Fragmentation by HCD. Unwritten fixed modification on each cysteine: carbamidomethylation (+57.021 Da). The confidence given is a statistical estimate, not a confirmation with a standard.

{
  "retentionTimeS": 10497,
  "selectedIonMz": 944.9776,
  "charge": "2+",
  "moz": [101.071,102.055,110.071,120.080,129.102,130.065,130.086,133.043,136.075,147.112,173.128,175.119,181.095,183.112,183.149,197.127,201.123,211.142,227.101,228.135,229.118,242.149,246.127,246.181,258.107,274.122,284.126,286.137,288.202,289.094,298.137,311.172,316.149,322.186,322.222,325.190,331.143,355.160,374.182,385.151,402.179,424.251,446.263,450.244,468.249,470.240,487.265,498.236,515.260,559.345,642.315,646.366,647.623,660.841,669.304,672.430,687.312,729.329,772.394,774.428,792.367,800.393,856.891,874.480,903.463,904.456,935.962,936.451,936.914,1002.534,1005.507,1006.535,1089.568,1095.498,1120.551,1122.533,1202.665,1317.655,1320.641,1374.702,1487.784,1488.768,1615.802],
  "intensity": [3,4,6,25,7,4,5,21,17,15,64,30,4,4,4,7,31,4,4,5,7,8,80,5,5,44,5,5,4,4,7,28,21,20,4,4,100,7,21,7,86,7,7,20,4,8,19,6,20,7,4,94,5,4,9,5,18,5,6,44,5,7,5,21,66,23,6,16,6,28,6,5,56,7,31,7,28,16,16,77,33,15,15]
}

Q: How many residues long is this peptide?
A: It has 17 residues.

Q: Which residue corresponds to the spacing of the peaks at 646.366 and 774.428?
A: The gap comes to 128.062. The residue that fits is glutamine (Q), residue mass 128.059.

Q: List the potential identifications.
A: CLGALGDLSVEQPVQFR
ID confidence: 0.99

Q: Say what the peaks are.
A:
y1+: 175.119
y2+: 322.186
y3+: 450.244
y5+: 646.366
y6+: 774.428
y7+: 903.463
y8+: 1002.534
y9+: 1089.568
y10+: 1202.665
y12+: 1374.702
y13+: 1487.784
b2+: 274.122
b3+: 331.143
b4+: 402.179
b5+: 515.260
b7+: 687.312
b8+: 800.393
b7-H2O+: 669.304
a1+: 133.043
a2+: 246.127
a4+: 374.182
LS-CO internal: 173.128
LS-H2O internal: 183.112
PV internal: 197.127
LS internal: 201.123
VQ internal: 228.135
DL internal: 229.118
LGA internal: 242.149
EQ internal: 258.107
LGD internal: 286.137
DLS-H2O internal: 298.137
DLS internal: 316.149
EQP internal: 355.160
imm(Q): 101.071
imm(E): 102.055
imm(F): 120.080

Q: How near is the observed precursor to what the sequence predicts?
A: Using the theoretical m/z of 944.9829, one obtains an error of -5.6 ppm.